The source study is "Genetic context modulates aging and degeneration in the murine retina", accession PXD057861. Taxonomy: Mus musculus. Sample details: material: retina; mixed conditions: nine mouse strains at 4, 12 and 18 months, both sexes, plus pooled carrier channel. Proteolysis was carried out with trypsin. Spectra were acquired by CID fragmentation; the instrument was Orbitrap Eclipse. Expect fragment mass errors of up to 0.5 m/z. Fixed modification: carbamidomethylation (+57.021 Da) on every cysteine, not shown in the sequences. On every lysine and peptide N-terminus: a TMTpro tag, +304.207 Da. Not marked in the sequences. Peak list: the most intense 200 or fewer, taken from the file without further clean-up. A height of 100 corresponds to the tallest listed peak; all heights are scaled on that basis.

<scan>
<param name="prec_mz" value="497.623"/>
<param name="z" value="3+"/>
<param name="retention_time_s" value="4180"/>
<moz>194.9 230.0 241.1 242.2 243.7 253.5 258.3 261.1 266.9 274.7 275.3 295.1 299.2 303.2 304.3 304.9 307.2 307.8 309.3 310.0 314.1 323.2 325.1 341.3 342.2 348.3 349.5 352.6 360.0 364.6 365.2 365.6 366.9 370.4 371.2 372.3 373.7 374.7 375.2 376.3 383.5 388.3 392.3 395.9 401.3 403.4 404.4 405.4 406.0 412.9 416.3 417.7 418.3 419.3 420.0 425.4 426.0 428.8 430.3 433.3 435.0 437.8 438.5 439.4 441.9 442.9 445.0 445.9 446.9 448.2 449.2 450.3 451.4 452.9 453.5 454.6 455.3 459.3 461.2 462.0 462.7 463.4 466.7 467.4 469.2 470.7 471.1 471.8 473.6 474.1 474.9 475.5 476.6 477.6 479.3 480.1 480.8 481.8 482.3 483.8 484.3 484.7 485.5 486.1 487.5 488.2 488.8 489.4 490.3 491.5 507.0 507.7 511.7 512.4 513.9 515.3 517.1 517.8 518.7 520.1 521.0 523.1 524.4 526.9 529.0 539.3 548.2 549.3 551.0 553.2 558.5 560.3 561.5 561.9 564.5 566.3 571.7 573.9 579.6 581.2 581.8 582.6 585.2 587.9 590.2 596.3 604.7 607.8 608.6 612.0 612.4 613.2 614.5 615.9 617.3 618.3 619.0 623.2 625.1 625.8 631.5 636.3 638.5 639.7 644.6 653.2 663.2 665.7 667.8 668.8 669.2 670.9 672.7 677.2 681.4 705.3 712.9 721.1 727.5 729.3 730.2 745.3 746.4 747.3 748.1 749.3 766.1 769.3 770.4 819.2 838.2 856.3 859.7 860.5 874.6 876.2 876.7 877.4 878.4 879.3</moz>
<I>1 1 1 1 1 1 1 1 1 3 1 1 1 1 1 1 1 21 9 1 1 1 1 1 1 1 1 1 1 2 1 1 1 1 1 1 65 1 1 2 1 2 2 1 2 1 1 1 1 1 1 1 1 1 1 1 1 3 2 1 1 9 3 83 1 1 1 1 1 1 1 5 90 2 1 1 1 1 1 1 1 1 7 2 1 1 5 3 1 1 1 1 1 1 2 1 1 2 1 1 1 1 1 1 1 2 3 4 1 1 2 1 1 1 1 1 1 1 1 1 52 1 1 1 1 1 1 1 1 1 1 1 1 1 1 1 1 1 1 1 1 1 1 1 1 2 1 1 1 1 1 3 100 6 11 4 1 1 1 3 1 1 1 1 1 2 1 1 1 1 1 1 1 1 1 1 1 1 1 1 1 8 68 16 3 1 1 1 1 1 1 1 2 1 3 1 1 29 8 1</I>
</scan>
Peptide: ALQEQLSEIR [very weak]
Ion assignments: 746.4 b4, 373.7 y6 2+, 747.3 b4 M+1, 617.3 y5 or b3, 437.8 y7 2+ or b5 2+, 309.3 y5 2+, 745.3 y6, 489.4 b2, 376.3 b1, 490.3 b2 M+1